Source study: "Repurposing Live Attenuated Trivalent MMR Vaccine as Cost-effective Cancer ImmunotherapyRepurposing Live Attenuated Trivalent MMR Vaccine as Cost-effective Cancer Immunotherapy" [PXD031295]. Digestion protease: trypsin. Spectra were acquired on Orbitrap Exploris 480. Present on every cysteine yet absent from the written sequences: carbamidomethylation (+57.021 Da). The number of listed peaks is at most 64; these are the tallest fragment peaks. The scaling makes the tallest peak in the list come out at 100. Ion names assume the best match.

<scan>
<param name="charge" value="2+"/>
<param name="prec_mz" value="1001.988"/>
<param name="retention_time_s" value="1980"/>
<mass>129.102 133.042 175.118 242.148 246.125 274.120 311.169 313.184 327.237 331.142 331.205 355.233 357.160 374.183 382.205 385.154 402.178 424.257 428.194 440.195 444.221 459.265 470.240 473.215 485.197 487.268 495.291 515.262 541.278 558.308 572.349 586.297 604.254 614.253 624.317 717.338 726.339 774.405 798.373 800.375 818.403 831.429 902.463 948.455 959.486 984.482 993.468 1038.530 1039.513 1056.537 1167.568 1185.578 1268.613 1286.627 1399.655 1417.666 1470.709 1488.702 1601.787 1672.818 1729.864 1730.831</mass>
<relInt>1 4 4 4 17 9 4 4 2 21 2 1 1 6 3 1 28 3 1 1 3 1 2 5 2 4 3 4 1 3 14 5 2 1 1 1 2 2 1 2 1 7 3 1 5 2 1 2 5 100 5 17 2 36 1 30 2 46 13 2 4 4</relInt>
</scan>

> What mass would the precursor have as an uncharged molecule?
2001.961 Da, from (m/z − 1.00728) × 2.

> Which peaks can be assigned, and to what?
175.118 is y1+ +R, 331.205 is y3+ +GV, 459.265 is y4+ +Q, 572.349 is y5+ +L, 774.405 is y7+ +SD, 831.429 is y8+ +G, 902.463 is y9+ +A, 959.486 is y10+ +G, 1056.537 is y11+ +P, 1185.578 is y12+ +E, 1286.627 is y13+ +T, 1417.666 is y14+ +M, 1488.702 is y15+ +A, 1601.787 is y16+ +I, 1672.818 is y17+ +A, 274.120 is b2+ +CI, 331.142 is b3+ +G, 402.178 is b4+ +A, 515.262 is b5+ +I, 586.297 is b6+ +A, 717.338 is b7+ +M, 1038.530 is y11-H2O+, 1039.513 is y11-NH3+, 1167.568 is y12-H2O+, 1268.613 is y13-H2O+, 1399.655 is y14-H2O+, 800.375 is b8-H2O+, 133.042 is a1+, 246.125 is a2+, 374.183 is a4+, 487.268 is a5+, 993.468 is precursor-NH3++, 242.148 is internal LQ, 313.184 is internal GAIA, 355.233 is internal IGAI, 485.197 is internal PGAGSD

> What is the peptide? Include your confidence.
CIGAIAMTEPGAGSDLQGVR, probability 0.99

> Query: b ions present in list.
b2, b3, b4, b5, b6 and b7.